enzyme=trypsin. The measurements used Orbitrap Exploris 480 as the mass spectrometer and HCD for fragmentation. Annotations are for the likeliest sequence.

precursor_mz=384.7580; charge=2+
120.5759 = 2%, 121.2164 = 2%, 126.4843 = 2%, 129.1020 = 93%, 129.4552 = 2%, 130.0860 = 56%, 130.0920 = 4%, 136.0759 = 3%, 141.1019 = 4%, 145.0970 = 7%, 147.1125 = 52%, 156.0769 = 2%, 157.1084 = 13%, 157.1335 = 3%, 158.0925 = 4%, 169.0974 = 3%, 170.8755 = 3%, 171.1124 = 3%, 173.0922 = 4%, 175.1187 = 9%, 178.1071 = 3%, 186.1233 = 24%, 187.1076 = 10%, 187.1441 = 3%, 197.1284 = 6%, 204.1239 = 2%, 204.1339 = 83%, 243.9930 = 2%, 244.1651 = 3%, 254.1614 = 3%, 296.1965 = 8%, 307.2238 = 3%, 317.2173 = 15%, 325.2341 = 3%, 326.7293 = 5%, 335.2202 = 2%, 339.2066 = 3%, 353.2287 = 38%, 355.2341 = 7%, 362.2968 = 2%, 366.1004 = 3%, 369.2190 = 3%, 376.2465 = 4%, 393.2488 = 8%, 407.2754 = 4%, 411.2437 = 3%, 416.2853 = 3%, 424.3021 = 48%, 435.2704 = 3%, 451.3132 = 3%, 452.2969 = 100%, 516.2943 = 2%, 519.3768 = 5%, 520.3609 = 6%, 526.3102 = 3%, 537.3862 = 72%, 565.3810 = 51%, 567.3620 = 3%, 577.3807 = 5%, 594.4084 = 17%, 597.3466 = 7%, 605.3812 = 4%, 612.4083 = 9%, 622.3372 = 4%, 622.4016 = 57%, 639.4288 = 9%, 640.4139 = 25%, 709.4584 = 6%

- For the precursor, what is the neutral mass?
  With 1.00728 as the proton mass, (m/z − 1.00728) × 2 = 767.501 Da.

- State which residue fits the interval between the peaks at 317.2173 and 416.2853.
  The gap comes to 99.0680. The residue that fits is valine (V), residue mass 99.0684.

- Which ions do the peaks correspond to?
  147.1125: y1 +K
204.1339: y2 +G
317.2173: y3 +I
416.2853: y4 +V
612.4083: y6 +PV
254.1614: b2 +RP
353.2287: b3 +V
452.2969: b4 +V
565.3810: b5 +I
622.4016: b6 +G
129.1020: y1-H2O
130.0860: y1-NH3
186.1233: y2-H2O
187.1076: y2-NH3
335.2202: b3-H2O
435.2704: b4-NH3
605.3812: b6-NH3
325.2341: a3
424.3021: a4
537.3862: a5
594.4084: a6
376.2465: prec-NH3++
171.1124: internal IG
197.1284: internal PV
296.1965: internal PVV

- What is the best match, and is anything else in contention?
    RPVVIGK [0.99]